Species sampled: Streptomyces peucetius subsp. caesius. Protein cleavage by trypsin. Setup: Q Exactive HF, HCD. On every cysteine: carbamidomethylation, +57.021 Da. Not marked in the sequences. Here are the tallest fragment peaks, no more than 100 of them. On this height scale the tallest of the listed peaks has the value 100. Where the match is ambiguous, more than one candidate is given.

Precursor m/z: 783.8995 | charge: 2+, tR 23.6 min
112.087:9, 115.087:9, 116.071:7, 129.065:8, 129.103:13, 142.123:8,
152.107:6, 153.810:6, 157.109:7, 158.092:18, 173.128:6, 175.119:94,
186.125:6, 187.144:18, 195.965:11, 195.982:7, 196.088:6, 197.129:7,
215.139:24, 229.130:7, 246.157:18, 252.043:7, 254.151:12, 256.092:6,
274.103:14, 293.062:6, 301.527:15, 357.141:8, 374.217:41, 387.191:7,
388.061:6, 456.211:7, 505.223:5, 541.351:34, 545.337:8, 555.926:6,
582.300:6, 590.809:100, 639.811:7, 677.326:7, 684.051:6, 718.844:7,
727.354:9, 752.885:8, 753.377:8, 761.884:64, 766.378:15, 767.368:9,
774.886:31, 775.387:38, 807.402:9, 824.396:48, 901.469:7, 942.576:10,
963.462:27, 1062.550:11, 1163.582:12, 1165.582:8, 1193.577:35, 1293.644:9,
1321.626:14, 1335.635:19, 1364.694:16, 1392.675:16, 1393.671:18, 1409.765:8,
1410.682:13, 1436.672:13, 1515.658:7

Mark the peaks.
112.09	imm(R-NH3)
157.11	y1-H2O+
158.09	y1-NH3+
175.12	y1+
187.14	a2+
197.13	b2-H2O+
215.14	b2+
229.13	y2-NH3+
246.16	y2+
254.15	b3-H2O+
256.09	int(TGD-H2O)
274.10	int(TGD)
374.22	y3+
387.19	b4+
582.30	y10-NH3++
590.81	y10++
639.81	y11-NH3++
718.84	y13-NH3++
727.35	y13++
767.37	y6+
774.89	p-H2O++
775.39	p-NH3++
824.40	y7+
901.47	b9+
963.46	y8-NH3+
1062.55	y9-NH3+
1163.58	y10-NH3+
1165.58	a11+
1193.58	b11+
1293.64	a12+
1321.63	b12+
1335.64	y12-NH3+
1392.68	b13+
1393.67	b13+ M+1
1436.67	y13-NH3+

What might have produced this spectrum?
ITGDTVRGTYEQAR
Conf.: 99%

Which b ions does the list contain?
b2, b4, b9, b11, b12 and b13.

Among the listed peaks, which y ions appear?
y1, y2, y3, y6, y7, y10 and y13.

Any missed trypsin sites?
Total missed: 1 (after R7).

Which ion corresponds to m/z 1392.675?
At m/z 1392.675 the ion is b13+, which denotes the first 13 residues (ITGDTVRGTYEQA), charge 1+.